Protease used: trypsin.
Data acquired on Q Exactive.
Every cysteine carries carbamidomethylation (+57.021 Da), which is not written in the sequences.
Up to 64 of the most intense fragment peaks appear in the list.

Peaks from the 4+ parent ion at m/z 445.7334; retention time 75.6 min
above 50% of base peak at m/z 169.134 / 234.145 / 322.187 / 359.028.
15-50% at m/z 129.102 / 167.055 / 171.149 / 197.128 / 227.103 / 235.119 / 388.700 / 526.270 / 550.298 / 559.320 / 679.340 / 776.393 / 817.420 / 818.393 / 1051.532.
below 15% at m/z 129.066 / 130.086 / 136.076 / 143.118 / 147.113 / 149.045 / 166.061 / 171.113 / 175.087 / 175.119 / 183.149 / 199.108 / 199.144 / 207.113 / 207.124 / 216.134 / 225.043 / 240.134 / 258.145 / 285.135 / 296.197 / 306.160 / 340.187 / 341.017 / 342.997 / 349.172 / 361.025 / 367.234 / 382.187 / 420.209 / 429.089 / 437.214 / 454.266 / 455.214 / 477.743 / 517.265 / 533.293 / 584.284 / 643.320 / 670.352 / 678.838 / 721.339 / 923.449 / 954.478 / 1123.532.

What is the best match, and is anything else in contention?
GAPVVASFPHFHLADSK (99%)

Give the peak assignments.
y2 = 234.145; int HLA = 322.187; y1-H2O = 129.102; y9++ = 526.270; y7 = 817.420; y9 = 1051.532; y4 = 420.209; y1 = 147.113; y6 = 670.352; b2 = 129.066; int HLAD = 437.214; y8++ = 477.743; int PVV = 296.197; y2-H2O = 216.134; y1-NH3 = 130.086; y12++ = 678.838; y5 = 533.293; y3 = 349.172; y5-H2O++ = 258.145; y8 = 954.478; y11++ = 643.320; int APVV = 367.234; int PVVAS = 454.266; y9-H2O++ = 517.265; int FPH = 382.187